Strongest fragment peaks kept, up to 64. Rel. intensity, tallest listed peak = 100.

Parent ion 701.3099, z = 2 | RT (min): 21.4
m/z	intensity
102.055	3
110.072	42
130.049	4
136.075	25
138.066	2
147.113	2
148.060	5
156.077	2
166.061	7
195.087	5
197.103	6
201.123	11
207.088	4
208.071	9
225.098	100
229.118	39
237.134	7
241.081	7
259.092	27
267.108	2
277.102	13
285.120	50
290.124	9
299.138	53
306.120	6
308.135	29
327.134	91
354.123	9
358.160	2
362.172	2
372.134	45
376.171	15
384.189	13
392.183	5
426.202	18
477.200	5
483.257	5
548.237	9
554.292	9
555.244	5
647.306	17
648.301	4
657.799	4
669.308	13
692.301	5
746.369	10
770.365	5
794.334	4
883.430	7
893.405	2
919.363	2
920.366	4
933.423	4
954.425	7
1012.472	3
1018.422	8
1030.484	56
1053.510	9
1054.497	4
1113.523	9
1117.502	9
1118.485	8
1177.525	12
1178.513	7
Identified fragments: y1+ +E at 148.060, y2+ +H at 285.120, y3+ +V at 384.189, y4+ +V at 483.257, y5+ +A at 554.292, y6+ +D at 669.308, y7+ +T at 770.365, y8+ +Y at 933.423, y9+ +P at 1030.484, y10+ +M[Oxidation] at 1177.525, y11++ +H at 657.799, b2+ +SH at 225.098, b3+ +M[Oxidation] at 372.134, b8+ at 919.363, b9+ +V at 1018.422, b10+ +V at 1117.502, y1-H2O+ at 130.049, y2-H2O+ at 267.108, y9-H2O+ at 1012.472, y10-CH4SO+ at 1113.523, b2-H2O+ at 207.088, b3-CH4SO+ at 308.135, b3-H2O+ at 354.123, a2+ at 197.103, precursor-H2O++ at 692.301, internal-VH at 237.134, internal-PYT at 362.172, internal-PYTD at 477.200, internal-PYTDA at 548.237, internal-PYTDAV at 647.306, E immonium at 102.055, H immonium at 110.072, Y immonium at 136.075
Leading candidate: SHM[Oxidation]PYTDAVVHE
Reliability: 99%
Close rivals: none in contention
Elemental formula: C60H88N16O21S | Monoisotopic mass: 1400.6031 Da | Mass error: +1.6 ppm | Intensity explained: 57% | Bond coverage: 11 of 11 | Observed mass: 1400.605 Da

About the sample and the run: The sample was sourced from Homo sapiens. Recorded for this sample: method: Q Exactive, LC-MS/MS. Fragmentation mode: HCD.